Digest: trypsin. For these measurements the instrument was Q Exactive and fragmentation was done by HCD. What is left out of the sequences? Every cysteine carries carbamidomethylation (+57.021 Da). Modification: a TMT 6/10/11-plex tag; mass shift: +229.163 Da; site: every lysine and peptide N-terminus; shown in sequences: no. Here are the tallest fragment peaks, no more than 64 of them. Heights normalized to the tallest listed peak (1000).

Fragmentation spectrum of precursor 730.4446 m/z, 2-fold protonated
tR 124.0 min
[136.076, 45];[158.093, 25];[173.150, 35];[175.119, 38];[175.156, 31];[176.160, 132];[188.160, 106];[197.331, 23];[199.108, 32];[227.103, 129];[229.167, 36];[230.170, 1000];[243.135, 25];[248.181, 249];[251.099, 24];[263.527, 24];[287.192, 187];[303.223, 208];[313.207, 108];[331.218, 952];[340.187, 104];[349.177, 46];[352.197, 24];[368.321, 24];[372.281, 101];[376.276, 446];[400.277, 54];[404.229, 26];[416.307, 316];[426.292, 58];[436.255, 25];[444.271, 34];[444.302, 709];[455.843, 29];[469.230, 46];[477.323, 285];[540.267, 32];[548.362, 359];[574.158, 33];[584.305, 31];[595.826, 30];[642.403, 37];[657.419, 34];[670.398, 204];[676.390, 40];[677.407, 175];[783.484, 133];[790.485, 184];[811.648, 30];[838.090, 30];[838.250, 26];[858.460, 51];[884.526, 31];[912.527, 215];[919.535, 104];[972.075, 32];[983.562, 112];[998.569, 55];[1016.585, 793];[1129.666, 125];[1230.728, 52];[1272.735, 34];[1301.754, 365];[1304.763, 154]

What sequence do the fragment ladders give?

In neutral form, the 2+ precursor at m/z 730.4446 has a mass of 1458.875 Da.

y series, C-terminal end first, starting from the mass of water plus a proton (19.018):
y1 376.276: +357.258 = K(+229.16)
y2 477.323: +101.047 = T
y3 548.362: +71.039 = A
y4 677.407: +129.045 = E
y5 790.485: +113.078 = L/I
y6 919.535: +129.050 = E
y7 1016.585: +97.050 = P
y8 1129.666: +113.081 = L/I
MH+ exceeds the last y ion by 330.22, corresponding to T with the terminal +229.16

b series, N-terminal end first, starting from the mass of a proton (1.007):
b1 331.218: +330.211 = T with the terminal +229.16
b2 444.302: +113.084 = L/I
b4 670.398: +226.096 = maybe E + P; order not shown
b5 783.484: +113.086 = L/I
b6 912.527: +129.043 = E
b7 983.562: +71.035 = A
From: last b ion; to: whole peptide (MH+ - H2O); difference: 458.31 = maybe K(+229.16) + T; order not shown

Peptide match TLPELEATK; calc. mass 1458.870 Da. Note that the steps do not separate L from I.

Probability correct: 99%
Assignments: 230.170 [intact tag], 331.218 [b1], 1016.585 [y7], 444.302 [b2], 376.276 [y1], 548.362 [y3], 416.307 [a2], 477.323 [y2], 912.527 [b6], 303.223 [a1], 670.398 [b4], 790.485 [y5], 677.407 [y4], 783.484 [b5], 227.103 [PE internal], 1129.666 [y8], 983.562 [b7], 340.187 [LPE internal], 919.535 [y6], 426.292 [b2-H2O], 998.569 [y7-H2O], 469.230 [PELE internal], 642.403 [a4], 199.108 [PE-CO internal], 540.267 [PELEA internal], 884.526 [a6], 243.135 [EL internal]